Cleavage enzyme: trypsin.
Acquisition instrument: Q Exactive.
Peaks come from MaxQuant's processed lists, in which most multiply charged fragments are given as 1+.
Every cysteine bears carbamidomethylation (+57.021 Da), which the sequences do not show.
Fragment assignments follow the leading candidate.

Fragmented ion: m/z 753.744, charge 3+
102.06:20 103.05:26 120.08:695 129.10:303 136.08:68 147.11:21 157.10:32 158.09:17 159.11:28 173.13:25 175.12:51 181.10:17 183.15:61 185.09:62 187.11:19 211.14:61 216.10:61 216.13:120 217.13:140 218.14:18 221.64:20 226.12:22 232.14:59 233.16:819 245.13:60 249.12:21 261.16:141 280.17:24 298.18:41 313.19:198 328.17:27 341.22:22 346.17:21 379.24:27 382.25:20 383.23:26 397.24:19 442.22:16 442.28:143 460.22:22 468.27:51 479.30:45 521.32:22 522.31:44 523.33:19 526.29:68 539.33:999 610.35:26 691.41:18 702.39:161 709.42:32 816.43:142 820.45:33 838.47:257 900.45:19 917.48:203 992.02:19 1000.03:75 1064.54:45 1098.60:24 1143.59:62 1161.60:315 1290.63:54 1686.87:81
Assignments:
m/z 539.33: y5
m/z 233.16: a2
m/z 120.08: imm F
m/z 1161.60: y10
m/z 917.48: y8
m/z 313.19: int(PSK)
m/z 702.39: y6
m/z 442.28: y4
m/z 816.43: y7
m/z 261.16: b2
m/z 217.13: int(PF-CO)
m/z 216.13: int(SK)
m/z 1686.87: y15
m/z 1000.03: y18 2+
m/z 526.29: int(PLSVE)
m/z 136.08: imm Y
m/z 185.09: int(PS)
m/z 1143.59: y10-H2O
m/z 183.15: int(IP-CO)
m/z 211.14: int(IP)
m/z 216.10: int(TN)
m/z 245.13: int(PF)
m/z 232.14: y2
m/z 1290.63: y11
m/z 175.12: y1
m/z 1064.54: y9
m/z 522.31: y5-NH3
m/z 298.18: int(IPS)
m/z 157.10: int(PS-CO)
m/z 159.11: int(SV-CO)
m/z 328.17: int(PFT-H2O)
m/z 383.23: b7-H2O 2+
m/z 610.35: int(PSKPLS)
m/z 1098.60: b10
m/z 280.17: int(IPS-H2O)
m/z 460.22: int(PFTN)
m/z 346.17: int(PFT)
m/z 249.12: int(FT)
m/z 221.64: y4 2+
m/z 102.06: imm E
m/z 187.11: int(SV)
m/z 900.45: y8-NH3
m/z 397.24: int(PLSV)
m/z 218.14: int(PF-CO) 13C
m/z 158.09: y1-NH3
Ranking: {"FIPSKPLSVEPFTNYPPLGR": "almost certain, 99%"}
Mods: none
Elemental formula: C108H163N25O28
Intensity explained: 84%
Cleavages seen: 12 of 19
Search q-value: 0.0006
Observed mass: 2258.210 Da
Stretches of unproven order: F1-I2, P3-K5, P6-V9, P17-L18